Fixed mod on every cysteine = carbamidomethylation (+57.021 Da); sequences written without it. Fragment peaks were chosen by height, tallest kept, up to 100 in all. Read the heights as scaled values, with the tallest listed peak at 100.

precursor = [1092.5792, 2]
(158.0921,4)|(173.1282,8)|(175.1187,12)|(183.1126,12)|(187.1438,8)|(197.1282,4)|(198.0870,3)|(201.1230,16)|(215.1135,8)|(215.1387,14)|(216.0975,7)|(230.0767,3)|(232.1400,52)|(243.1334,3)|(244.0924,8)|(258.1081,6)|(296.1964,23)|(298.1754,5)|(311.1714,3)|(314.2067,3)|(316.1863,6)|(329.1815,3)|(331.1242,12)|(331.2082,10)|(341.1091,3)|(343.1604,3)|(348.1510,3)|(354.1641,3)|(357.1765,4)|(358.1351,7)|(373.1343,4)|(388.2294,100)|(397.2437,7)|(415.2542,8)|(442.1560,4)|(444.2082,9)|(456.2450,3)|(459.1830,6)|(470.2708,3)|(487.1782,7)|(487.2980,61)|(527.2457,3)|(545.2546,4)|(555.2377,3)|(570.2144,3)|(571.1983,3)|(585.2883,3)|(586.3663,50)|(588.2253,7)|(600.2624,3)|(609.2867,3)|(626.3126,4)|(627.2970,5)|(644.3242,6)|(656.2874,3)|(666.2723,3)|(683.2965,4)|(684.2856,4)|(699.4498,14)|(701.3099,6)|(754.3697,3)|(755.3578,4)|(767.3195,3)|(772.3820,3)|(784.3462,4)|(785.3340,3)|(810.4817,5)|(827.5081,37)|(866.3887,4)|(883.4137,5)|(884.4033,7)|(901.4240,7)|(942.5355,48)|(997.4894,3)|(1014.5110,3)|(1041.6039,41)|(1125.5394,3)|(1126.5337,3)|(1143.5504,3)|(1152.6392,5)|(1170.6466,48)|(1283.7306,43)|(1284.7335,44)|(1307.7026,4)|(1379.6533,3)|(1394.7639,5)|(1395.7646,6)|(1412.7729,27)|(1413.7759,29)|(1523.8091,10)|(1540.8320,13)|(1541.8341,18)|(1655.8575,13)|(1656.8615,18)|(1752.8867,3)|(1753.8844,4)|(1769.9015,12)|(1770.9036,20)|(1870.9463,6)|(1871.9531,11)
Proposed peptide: VTLTNDQELEVDQIVVGVGR (confident, 99%)
Modified residues: none
Chemical formula: C93H158N26O34
Calculated monoisotopic mass: 2183.1434 Da
Source protein: Dihydrolipoyl dehydrogenase (lpdA, B5Y9P9)
Stretches of unproven order: V1-T2
Ions assigned: 175.1187 = y1 | 232.1400 = y2 | 331.2082 = y3 | 388.2294 = y4 | 487.2980 = y5 | 586.3663 = y6 | 699.4498 = y7 | 827.5081 = y8 | 942.5355 = y9 | 1041.6039 = y10 | 1170.6466 = y11 | 1283.7306 = y12 | 1412.7729 = y13 | 1540.8320 = y14 | 1655.8575 = y15 | 1769.9015 = y16 | 1870.9463 = y17 | 201.1230 = b2 | 314.2067 = b3 | 415.2542 = b4 | 644.3242 = b6 | 772.3820 = b7 | 901.4240 = b8 | 1014.5110 = b9 | 1143.5504 = b10 | 158.0921 = y1-NH3 | 215.1135 = y2-NH3 | 470.2708 = y5-NH3 | 810.4817 = y8-NH3 | 1152.6392 = y11-H2O | 1394.7639 = y13-H2O | 1523.8091 = y14-NH3 | 1752.8867 = y16-NH3 | 183.1126 = b2-H2O | 296.1964 = b3-H2O | 397.2437 = b4-H2O | 626.3126 = b6-H2O | 627.2970 = b6-NH3 | 754.3697 = b7-H2O | 755.3578 = b7-NH3 | 883.4137 = b8-H2O | 884.4033 = b8-NH3 | 997.4894 = b9-NH3 | 1125.5394 = b10-H2O | 1126.5337 = b10-NH3 | 173.1282 = a2 | 187.1438 = TL-CO internal | 197.1282 = TL-H2O internal | 198.0870 = TN-H2O internal | 215.1387 = TL internal | 216.0975 = TN internal | 230.0767 = ND internal | 243.1334 = EL internal | 244.0924 = DQ internal | 258.1081 = QE internal | 298.1754 = TLT-H2O internal | 311.1714 = LTN-H2O internal | 316.1863 = TLT internal | 329.1815 = LTN internal | 331.1242 = TND internal | 343.1604 = VDQ internal | 357.1765 = DQI internal | 358.1351 = NDQ internal | 373.1343 = DQE internal | 444.2082 = LTND internal | 456.2450 = VDQI internal | 459.1830 = TNDQ internal | 487.1782 = NDQE internal | 1284.7335 = y12 isotope | 1395.7646 = y13-H2O isotope | 1413.7759 = y13 isotope | 1541.8341 = y14 isotope | 1656.8615 = y15 isotope | 1753.8844 = y16-NH3 isotope | 1770.9036 = y16 isotope | 1871.9531 = y17 isotope

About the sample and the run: Conditions of this sample: organism: SEM1b microbial consortium (Ruminiclostridium thermocellum, Coprothermobacter proteolyticus, Methanothermobacter thermautotrophicus and others); material: cells from culture; medium: spruce cellulose medium; time: 18 h. Protein digestion was performed with trypsin. Tandem mass spectra were obtained on Q Exactive by means of HCD fragmentation.